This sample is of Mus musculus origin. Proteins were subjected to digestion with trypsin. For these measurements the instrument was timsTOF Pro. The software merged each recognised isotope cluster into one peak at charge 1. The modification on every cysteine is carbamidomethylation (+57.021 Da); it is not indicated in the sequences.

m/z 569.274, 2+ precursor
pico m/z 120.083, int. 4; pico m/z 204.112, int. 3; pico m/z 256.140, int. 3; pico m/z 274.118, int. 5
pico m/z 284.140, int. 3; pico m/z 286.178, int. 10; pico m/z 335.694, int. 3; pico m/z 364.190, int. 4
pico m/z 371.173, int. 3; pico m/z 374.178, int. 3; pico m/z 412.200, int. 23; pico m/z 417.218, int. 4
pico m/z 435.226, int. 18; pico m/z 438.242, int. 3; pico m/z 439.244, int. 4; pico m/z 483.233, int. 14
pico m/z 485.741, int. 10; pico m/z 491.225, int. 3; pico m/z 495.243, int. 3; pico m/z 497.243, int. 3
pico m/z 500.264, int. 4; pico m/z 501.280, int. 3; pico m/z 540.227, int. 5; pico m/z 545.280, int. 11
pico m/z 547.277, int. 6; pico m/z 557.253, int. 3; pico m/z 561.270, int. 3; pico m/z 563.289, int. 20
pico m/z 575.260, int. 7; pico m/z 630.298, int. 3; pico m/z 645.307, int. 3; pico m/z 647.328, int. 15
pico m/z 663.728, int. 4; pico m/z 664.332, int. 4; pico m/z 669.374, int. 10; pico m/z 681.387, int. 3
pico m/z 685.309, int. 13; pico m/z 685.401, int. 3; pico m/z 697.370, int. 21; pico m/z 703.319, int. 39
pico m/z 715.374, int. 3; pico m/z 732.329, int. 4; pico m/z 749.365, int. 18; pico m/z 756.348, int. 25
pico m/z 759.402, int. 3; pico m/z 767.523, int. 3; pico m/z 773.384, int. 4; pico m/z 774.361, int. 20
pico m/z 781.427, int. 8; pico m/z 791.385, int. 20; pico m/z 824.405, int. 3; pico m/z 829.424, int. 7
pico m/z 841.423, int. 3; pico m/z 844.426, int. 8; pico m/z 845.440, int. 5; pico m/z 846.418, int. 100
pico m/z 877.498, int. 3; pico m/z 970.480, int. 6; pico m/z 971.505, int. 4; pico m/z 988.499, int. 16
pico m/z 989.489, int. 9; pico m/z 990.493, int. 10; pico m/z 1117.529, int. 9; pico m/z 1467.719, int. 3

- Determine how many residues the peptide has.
  9 residues long.

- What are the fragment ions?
  y2 +K[hydroxyisobutyryl]M at 364.190, y3 +A at 435.226, y4 +Q at 563.289, y5 +W at 749.365, y6 +P at 846.418, y7(2+) +F at 497.243, b5 at 575.260, b6 +Q at 703.319, b7 +A at 774.361, b8 +K[hydroxyisobutyryl] at 988.499, y3-18 at 417.218, y5-17 at 732.329, b3-18 at 274.118, b4-18 at 371.173, b5-18 at 557.253, b6-18 at 685.309, b7-18 at 756.348, b8-18 at 970.480, b8-18(2+) at 485.741, internal-PW at 284.140, internal-AK[hydroxyisobutyryl] at 286.178, internal-PWQ at 412.200, internal-PWQA at 483.233, internal-PWQAK[hydroxyisobutyryl] at 697.370, imm. F at 120.083

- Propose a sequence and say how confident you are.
  GSFPWQAK[hydroxyisobutyryl]M [probable]

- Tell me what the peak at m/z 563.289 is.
  m/z 563.289, ion y4, the last 4 residues (QAKM), charge 1+.

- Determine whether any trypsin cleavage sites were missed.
  No, none.